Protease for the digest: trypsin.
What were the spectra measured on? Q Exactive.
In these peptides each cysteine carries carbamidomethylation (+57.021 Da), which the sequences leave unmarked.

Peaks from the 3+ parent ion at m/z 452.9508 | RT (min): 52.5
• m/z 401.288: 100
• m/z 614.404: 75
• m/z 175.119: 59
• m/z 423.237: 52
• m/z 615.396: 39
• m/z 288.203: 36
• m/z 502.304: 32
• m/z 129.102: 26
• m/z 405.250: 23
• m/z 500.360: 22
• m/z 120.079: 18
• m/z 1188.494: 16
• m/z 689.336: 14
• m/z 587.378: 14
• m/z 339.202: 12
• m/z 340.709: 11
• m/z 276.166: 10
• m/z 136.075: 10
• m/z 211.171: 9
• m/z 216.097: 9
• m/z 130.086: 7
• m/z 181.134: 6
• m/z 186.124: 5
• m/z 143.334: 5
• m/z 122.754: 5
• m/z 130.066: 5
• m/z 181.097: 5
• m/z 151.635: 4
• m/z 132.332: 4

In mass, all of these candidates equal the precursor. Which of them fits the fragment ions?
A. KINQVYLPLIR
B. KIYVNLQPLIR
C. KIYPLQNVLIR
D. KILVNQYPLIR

C
Matched fragment ions of the b and y series: 3 for A, 4 for B, 8 for C and 3 for D.

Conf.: 0.99
Matched peaks: y1 +R 175.119, y2 +I 288.203, y3 +L 401.288, y4 +V 500.360, y5 +N 614.404, b3 +KIY 405.250, b4 +P 502.304, b5 +L 615.396, internal-PLQ 339.202, immonium Y 136.075